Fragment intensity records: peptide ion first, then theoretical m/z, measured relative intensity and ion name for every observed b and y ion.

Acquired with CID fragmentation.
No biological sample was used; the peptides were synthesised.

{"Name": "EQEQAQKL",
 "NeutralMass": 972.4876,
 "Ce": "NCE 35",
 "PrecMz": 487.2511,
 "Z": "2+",
 "mz": [258.108, 260.197, 358.701, 387.151, 388.255, 421.704, 422.730, 459.293, 515.210, 586.247, 587.351, 714.305, 716.394, 842.400],
 "abundance": [15, 100, 5, 3, 26, 18, 2, 45, 2, 5, 19, 19, 21, 2],
 "ion": ["b2", "y2", "y6++", "b3", "y3", "b7++", "y7++", "y4", "b4", "b5", "y5", "b6", "y6", "b7"]}

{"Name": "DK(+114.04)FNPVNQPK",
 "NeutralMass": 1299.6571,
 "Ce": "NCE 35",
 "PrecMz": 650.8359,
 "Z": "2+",
 "mz": [244.166, 358.172, 358.672, 372.224, 486.267, 505.241, 529.257, 585.336, 593.322, 619.283, 682.388, 716.336, 796.431, 815.405, 929.448, 943.500, 1057.506],
 "abundance": [17, 21, 3, 7, 17, 45, 1, 12, 26, 31, 100, 2, 67, 10, 8, 92, 25],
 "ion": ["y2", "b2", "b5++", "y3", "y4", "b3", "b8++", "y5", "y9++", "b4", "y6", "b5", "y7", "b6", "b7", "y8", "b8"]}

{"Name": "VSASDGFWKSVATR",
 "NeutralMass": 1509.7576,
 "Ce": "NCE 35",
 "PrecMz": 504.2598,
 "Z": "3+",
 "mz": [187.108, 345.177, 347.204, 424.243, 446.272, 460.204, 489.738, 526.288, 533.304, 582.788, 583.801, 627.317, 662.836, 668.830, 706.352, 850.373],
 "abundance": [12, 1, 8, 2, 2, 2, 3, 6, 6, 2, 8, 29, 92, 1, 100, 1],
 "ion": ["b2", "b4", "y3", "y7++", "y4", "b5", "b9++", "y9++", "y5", "b11++", "y10++", "y11++", "y12++", "b13++", "y13++", "b8"]}

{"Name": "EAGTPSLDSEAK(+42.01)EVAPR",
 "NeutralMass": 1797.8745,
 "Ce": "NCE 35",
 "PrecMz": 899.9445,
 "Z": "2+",
 "mz": [272.172, 343.209, 359.156, 442.277, 543.241, 571.320, 572.286, 628.828, 656.325, 720.870, 741.425, 771.352, 799.905, 812.462, 835.423, 858.384, 941.505, 987.427, 1028.537, 1058.464, 1143.564, 1228.569, 1256.648, 1343.680, 1357.612, 1440.733, 1456.680, 1527.717],
 "abundance": [16, 32, 3, 9, 1, 23, 4, 2, 3, 100, 16, 11, 10, 18, 4, 2, 8, 3, 23, 3, 31, 5, 11, 5, 3, 52, 17, 12],
 "ion": ["y2", "y3", "b4", "y4", "b6", "y5", "y10++", "y11++", "b7", "y13++", "y6", "b8", "y15++", "y7", "y16++", "b9", "y8", "b10", "y9", "b11", "y10", "b12", "y11", "y12", "b13", "y13", "b14", "b15"]}

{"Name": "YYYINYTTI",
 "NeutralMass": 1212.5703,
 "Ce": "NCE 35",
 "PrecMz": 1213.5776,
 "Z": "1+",
 "mz": [490.197, 497.261, 603.281, 611.304, 717.324, 724.388, 880.388, 887.451, 981.435, 1050.514, 1082.483],
 "abundance": [14, 2, 9, 14, 27, 10, 100, 14, 63, 1, 74],
 "ion": ["b3", "y4", "b4", "y5", "b5", "y6", "b6", "y7", "b7", "y8", "b8"]}

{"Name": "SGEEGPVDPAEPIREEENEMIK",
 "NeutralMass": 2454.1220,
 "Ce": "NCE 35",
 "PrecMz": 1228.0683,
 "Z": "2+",
 "mz": [634.323, 656.289, 763.365, 771.316, 842.914, 892.408, 998.488, 1026.999, 1032.953, 1068.448, 1091.520, 1098.474, 1155.016, 1156.042, 1165.501, 1177.552, 1184.552, 1387.689, 1516.731, 1563.729, 1684.821, 1692.771, 1799.848, 1821.814, 1935.857],
 "abundance": [2, 2, 2, 24, 34, 2, 4, 18, 3, 5, 7, 5, 8, 2, 2, 2, 2, 11, 2, 2, 100, 2, 2, 3, 1],
 "ion": ["y5", "b7", "y6", "b8", "y14++", "y7", "y17++", "y18++", "b19++", "b11", "y19++", "b20++", "b21++", "y20++", "b12", "y9", "y21++", "y11", "y12", "b15", "y14", "b16", "y15", "b17", "b18"]}

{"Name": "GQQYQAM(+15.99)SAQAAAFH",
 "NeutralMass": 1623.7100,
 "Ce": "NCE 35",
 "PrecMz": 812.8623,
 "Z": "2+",
 "mz": [303.145, 314.146, 374.182, 401.696, 445.219, 475.213, 477.209, 516.257, 574.761, 605.268, 644.315, 656.293, 676.305, 715.352, 720.322, 784.352, 802.384, 823.340, 910.372, 949.420, 981.409, 1020.457, 1109.468, 1148.515, 1180.505, 1251.542, 1311.579, 1322.579, 1439.637, 1469.648],
 "abundance": [14, 12, 42, 2, 25, 2, 20, 37, 1, 14, 25, 7, 20, 25, 56, 4, 28, 7, 10, 59, 19, 100, 25, 46, 26, 46, 42, 16, 4, 14],
 "ion": ["y2", "b3", "y3", "y8++", "y4", "y9++", "b4", "y5", "y11++", "b5", "y6", "y12++", "b6", "y7", "y13++", "y14++", "y8", "b7", "b8", "y9", "b9", "y10", "b10", "y11", "b11", "b12", "y12", "b13", "y13", "b14"]}

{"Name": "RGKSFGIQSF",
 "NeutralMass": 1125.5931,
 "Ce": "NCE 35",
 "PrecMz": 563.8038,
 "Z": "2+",
 "mz": [166.086, 214.130, 253.118, 288.666, 317.177, 342.225, 373.719, 381.177, 429.257, 437.748, 457.243, 481.264, 485.753, 494.261, 551.282, 576.325, 633.347, 698.351, 746.431, 785.383, 874.489, 913.478, 961.521, 970.499],
 "abundance": [13, 3, 18, 3, 2, 13, 8, 40, 48, 26, 5, 100, 21, 3, 19, 16, 10, 6, 52, 2, 24, 2, 19, 2],
 "ion": ["y1", "b2", "y2", "b5++", "b6++", "b3", "b7++", "y3", "b4", "b8++", "y8++", "b9++", "y9++", "y4", "y5", "b5", "b6", "y6", "b7", "y7", "b8", "y8", "b9", "y9"]}

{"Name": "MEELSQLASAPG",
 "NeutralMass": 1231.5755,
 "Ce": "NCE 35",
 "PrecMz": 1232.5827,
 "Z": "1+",
 "mz": [643.341, 730.373, 831.392, 902.429, 972.500, 989.461, 1060.498, 1157.551],
 "abundance": [8, 4, 3, 12, 3, 9, 100, 10],
 "ion": ["y7", "y8", "b7", "b8", "y10", "b9", "b10", "b11"]}

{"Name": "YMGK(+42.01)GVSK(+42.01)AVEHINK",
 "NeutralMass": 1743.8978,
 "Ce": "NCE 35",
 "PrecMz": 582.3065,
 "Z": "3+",
 "mz": [261.156, 295.111, 405.727, 490.780, 503.755, 511.299, 522.238, 534.296, 612.341, 640.341, 678.328, 686.340, 697.394, 725.904, 739.410, 742.882, 791.424, 799.903, 810.447],
 "abundance": [1, 6, 2, 1, 1, 3, 3, 5, 19, 2, 2, 1, 4, 100, 2, 1, 16, 2, 2],
 "ion": ["y2", "b2", "y7++", "y8++", "b9++", "y4", "b4", "y9++", "y11++", "y5", "b6", "b12++", "y12++", "y13++", "y6", "b13++", "y14++", "b14++", "y7"]}

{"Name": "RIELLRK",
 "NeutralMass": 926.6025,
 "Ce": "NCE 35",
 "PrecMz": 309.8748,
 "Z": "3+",
 "mz": [135.600, 147.113, 200.121, 208.653, 256.663, 265.195, 270.192, 303.214, 386.258, 391.256, 399.235, 416.298, 512.319, 529.382],
 "abundance": [1, 7, 4, 9, 3, 100, 21, 35, 3, 28, 74, 39, 13, 9],
 "ion": ["b2++", "y1", "b3++", "y3++", "b4++", "y4++", "b2", "y2", "y6++", "b6++", "b3", "y3", "b4", "y4"]}